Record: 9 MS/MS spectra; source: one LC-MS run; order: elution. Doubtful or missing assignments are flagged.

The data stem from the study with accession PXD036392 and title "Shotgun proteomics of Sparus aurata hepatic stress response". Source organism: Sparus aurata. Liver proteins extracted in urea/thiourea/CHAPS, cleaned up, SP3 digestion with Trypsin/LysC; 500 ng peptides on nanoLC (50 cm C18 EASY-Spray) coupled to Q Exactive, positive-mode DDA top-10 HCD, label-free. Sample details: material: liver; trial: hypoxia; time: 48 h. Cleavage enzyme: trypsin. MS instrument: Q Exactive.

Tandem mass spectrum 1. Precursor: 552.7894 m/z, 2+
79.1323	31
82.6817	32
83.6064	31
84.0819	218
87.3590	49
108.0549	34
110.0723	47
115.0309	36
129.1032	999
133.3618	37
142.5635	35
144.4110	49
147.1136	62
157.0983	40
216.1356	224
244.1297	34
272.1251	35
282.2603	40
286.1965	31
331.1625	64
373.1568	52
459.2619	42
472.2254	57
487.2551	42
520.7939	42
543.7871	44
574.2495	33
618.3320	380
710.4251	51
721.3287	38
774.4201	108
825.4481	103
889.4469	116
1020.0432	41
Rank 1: SKDGVPQM[+15.9949]VK
Match probability: 90%
PTMs: oxidation on M8; Precursor mass error: -0.2 ppm; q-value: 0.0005; Protein match: Alcohol dehydrogenase 1 (LOC115566466, A0A671WN04); Species: Sparus aurata
Peak annotations:
y1-H2O+: 129.1032
y5+: 618.3320
b2+: 216.1356
imm K-NH3: 84.0819
y8+: 889.4469
y7+: 774.4201
y8-CH4SO+: 825.4481
b3+: 331.1625
y1+: 147.1136
int VPQM[+15.9949]: 472.2254
int PQM[+15.9949]: 373.1568
y7-CH4SO+: 710.4251
p-H2O++: 543.7871
p-CH4SO++: 520.7939
a5+: 459.2619
b5+: 487.2551
int DGV: 272.1251
b5++: 244.1297

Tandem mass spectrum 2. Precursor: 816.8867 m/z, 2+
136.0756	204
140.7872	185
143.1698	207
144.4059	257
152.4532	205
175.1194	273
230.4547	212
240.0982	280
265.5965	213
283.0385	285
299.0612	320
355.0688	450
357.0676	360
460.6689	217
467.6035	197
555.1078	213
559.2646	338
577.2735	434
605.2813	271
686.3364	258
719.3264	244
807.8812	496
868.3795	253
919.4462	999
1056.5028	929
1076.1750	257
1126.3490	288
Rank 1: [-17.0265]-QQLSHHTVNGC[+57.0215]NVR
Match probability: 90%
PTMs: cyclisation to pyroglutamate on the N-terminus and carbamidomethylation on C11; Precursor mass error: +0.1 ppm; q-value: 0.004; Protein match: Fumarylacetoacetase (FAH, A0A671THW5); Species: Sparus aurata
Peak annotations:
y8+: 919.4462
y9+: 1056.5028
p-H2O++: 807.8812
b5+: 577.2735
b5-H2O+: 559.2646
b2+: 240.0982
y1+: 175.1194
y5+: 605.2813
y6+: 719.3264

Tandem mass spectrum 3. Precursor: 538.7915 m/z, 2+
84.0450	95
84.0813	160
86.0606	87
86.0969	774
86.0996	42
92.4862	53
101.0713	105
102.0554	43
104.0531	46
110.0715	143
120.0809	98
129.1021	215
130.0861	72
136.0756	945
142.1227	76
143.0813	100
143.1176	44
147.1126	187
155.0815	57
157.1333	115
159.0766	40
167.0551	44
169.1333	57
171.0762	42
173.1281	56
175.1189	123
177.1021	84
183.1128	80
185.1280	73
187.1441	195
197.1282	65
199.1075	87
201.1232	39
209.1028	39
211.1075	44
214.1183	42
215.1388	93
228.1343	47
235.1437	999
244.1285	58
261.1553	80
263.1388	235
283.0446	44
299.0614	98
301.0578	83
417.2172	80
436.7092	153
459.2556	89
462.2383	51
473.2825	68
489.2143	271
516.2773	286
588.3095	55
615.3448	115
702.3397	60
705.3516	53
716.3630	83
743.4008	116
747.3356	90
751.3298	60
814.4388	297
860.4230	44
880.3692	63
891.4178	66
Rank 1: YVAGAVGPTNK
Match probability: 99%
PTMs: none; Precursor mass error: +2.1 ppm; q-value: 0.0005; Protein match: Methionine synthase (MTR, A0A671USN6); Species: Sparus aurata
Peak annotations:
a2+: 235.1437
imm Y: 136.0756
y9+: 814.4388
y5+: 516.2773
b2+: 263.1388
y1-H2O+: 129.1021
y1+: 147.1126
imm K-NH3: 84.0813
y8+: 743.4008
y6+: 615.3448
y4+: 459.2556
int PT: 199.1075
y2+: 261.1553
y1-NH3+: 130.0861
y2-NH3+: 244.1285
int GP: 155.0815
b5+: 462.2383
int VAG: 228.1343

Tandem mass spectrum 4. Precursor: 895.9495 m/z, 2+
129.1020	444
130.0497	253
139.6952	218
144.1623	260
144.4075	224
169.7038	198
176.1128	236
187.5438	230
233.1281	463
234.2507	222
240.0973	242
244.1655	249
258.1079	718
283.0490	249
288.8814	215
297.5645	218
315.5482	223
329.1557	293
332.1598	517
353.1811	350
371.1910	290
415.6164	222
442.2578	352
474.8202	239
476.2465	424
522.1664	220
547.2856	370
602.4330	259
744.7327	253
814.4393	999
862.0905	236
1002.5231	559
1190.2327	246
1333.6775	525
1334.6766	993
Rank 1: QELSPYASTPVAASQNK
Match probability: 90%
PTMs: none; Precursor mass error: -0.1 ppm; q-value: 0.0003; Protein match: Zgc:162396 (zgc:162396, A0A671VYS5); Species: Sparus aurata
Peak annotations:
y8+: 814.4393
b2+: 258.1079
y10+: 1002.5231
y13+: 1333.6775
int PYA: 332.1598
y1-H2O+: 129.1020
y4+: 476.2465
y5+: 547.2856
b3-H2O+: 353.1811
b3+: 371.1910
b2-H2O+: 240.0973

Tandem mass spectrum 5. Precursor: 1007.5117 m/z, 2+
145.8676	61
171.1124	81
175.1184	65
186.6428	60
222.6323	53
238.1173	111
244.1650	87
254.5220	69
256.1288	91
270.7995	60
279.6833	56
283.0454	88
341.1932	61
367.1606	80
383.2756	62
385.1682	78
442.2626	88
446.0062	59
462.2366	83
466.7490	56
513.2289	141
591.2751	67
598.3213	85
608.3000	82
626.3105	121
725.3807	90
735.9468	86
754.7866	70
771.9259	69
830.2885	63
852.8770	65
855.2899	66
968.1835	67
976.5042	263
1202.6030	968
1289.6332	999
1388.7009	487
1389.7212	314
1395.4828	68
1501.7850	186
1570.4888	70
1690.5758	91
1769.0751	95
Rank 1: GPTEQLVSPEPEVYAIER
Match probability: 90%
PTMs: none; Precursor mass error: +1.7 ppm; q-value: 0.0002; Protein match: Protein phosphatase 1A (PPM1A, A0A671WF98); Species: Sparus aurata
Peak annotations:
y11+: 1289.6332
y10+: 1202.6030
y12+: 1388.7009
y8+: 976.5042
y13+: 1501.7850
b5+: 513.2289
b6+: 626.3105
b3-H2O+: 238.1173
b3+: 256.1288
b7+: 725.3807
a6+: 598.3213
b6-H2O+: 608.3000
b4-H2O+: 367.1606
b4+: 385.1682
y1+: 175.1184

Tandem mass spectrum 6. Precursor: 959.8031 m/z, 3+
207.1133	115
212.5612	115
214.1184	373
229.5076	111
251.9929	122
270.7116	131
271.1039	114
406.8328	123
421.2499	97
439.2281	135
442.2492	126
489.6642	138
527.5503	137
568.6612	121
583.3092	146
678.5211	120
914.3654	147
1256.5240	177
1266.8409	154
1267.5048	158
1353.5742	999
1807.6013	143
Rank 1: VNIPDSGILTINSSLPVNEC[+57.0215]AEDYTR
Match probability: 60%
Peak annotations:
y11+: 1353.5742
b2+: 214.1184
y10+: 1256.5240
y7+: 914.3654
int PDSGIL: 583.3092
y3+: 439.2281

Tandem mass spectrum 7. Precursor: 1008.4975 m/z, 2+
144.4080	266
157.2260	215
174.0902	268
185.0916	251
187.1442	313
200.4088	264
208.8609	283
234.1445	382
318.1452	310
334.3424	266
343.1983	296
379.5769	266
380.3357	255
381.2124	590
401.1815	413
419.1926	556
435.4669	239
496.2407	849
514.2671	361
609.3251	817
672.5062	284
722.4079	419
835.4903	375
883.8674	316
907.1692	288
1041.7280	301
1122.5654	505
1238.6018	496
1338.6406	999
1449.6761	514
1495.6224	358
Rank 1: FSTTLQTDDGDILLDFSK
Match probability: 90%
PTMs: none; Precursor mass error: +3.4 ppm; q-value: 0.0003; Protein match: Glucose-6-phosphate isomerase (GPI, A0A671TJT3); Species: Sparus aurata
Peak annotations:
y12+: 1338.6406
y4+: 496.2407
y5+: 609.3251
y3+: 381.2124
b4-H2O+: 419.1926
y13-NH3+: 1449.6761
y10+: 1122.5654
y6+: 722.4079
y2+: 234.1445
y7+: 835.4903
b3-H2O+: 318.1452
int TLQ: 343.1983

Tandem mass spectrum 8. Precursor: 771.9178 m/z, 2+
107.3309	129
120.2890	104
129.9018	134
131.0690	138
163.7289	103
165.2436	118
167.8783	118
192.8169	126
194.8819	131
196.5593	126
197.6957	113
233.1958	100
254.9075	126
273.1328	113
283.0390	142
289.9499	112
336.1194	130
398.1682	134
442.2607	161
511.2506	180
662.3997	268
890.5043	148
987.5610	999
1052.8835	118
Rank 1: VGDNGLPLDLIFNR
Match probability: 60%
Peak annotations:
y8+: 987.5610
y5+: 662.3997
y7+: 890.5043

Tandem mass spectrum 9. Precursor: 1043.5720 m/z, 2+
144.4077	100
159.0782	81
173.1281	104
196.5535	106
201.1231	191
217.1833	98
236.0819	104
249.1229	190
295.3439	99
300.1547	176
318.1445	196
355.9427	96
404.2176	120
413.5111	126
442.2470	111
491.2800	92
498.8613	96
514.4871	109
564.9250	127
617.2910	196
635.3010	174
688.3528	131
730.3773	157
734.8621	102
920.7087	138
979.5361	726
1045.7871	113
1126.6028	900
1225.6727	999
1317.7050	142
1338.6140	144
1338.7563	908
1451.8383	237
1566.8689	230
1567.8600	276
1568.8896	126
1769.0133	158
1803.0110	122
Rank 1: TFSLADIIVFPNVAYLFR
Match probability: 90%
PTMs: none; Precursor mass error: -0.2 ppm; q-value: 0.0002; Protein match: Glutathione S-transferase rho (LOC115578778, A0A671U4W1); Species: Sparus aurata
Peak annotations:
y10+: 1225.6727
y11+: 1338.7563
y9+: 1126.6028
y8+: 979.5361
y13+ isotope: 1567.8600
y12+: 1451.8383
y13+: 1566.8689
b6-H2O+: 617.2910
b3-H2O+: 318.1445
int SL: 201.1231
b2+: 249.1229
int LAD: 300.1547
b6+: 635.3010
b7-H2O+: 730.3773
int SL-CO: 173.1281